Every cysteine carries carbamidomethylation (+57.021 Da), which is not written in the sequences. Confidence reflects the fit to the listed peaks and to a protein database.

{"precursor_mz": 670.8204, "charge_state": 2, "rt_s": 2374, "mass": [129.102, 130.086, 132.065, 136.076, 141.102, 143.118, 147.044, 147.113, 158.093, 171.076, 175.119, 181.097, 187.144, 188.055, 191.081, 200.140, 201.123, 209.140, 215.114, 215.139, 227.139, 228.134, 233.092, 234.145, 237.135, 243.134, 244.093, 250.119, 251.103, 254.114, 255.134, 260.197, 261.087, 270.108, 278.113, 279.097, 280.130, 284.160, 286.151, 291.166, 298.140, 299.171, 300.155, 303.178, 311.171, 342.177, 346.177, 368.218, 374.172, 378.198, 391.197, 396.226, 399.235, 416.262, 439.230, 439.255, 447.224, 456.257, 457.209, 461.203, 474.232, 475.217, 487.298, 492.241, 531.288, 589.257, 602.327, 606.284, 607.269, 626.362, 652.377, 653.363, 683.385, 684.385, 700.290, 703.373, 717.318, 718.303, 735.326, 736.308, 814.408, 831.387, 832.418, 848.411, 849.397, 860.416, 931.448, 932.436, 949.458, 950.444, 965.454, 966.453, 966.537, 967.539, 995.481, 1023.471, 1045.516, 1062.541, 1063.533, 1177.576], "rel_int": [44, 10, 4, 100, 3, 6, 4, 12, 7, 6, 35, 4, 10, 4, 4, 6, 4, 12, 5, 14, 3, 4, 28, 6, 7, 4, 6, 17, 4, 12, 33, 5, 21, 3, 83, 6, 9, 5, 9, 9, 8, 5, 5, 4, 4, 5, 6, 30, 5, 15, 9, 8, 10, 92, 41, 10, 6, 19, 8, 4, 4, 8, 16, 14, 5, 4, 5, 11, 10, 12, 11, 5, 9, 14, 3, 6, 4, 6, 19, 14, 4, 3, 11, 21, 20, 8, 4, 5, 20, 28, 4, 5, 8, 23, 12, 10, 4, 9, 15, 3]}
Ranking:
1) YNLTLEN(+0.98)NSGSK (prob. 0.80)
2) YNLTLENN(+0.98)SGSK (prob. 0.20)
Protein match: Titin (TTN, Q8WZ42); Measured neutral mass: 1339.626 Da
Assignments (first sequence):
| m/z | ion |
|---|---|
| 147.113 | y1+ |
| 234.145 | y2+ |
| 291.166 | y3+ |
| 378.198 | y4+ |
| 607.269 | y6+ |
| 736.308 | y7+ |
| 950.444 | y9+ |
| 1063.533 | y10+ |
| 1177.576 | y11+ |
| 278.113 | b2+ |
| 391.197 | b3+ |
| 492.241 | b4+ |
| 849.397 | b7+ |
| 129.102 | y1-H2O+ |
| 130.086 | y1-NH3+ |
| 589.257 | y6-H2O+ |
| 718.303 | y7-H2O+ |
| 932.436 | y9-H2O+ |
| 1045.516 | y10-H2O+ |
| 261.087 | b2-NH3+ |
| 374.172 | b3-NH3+ |
| 474.232 | b4-H2O+ |
| 475.217 | b4-NH3+ |
| 831.387 | b7-H2O+ |
| 250.119 | a2+ |
| 136.076 | imm Y |

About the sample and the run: Material from Homo sapiens was analysed. Experimental condition: clinical group: histologically normal; time: adult; material: heart; extract: basic reversed-phase peptide fractionation; method: basic reversed-phase fractionation, LTQ Orbitrap Elite; fraction: 14. Protein cleavage by trypsin. Which fragmentation method? HCD.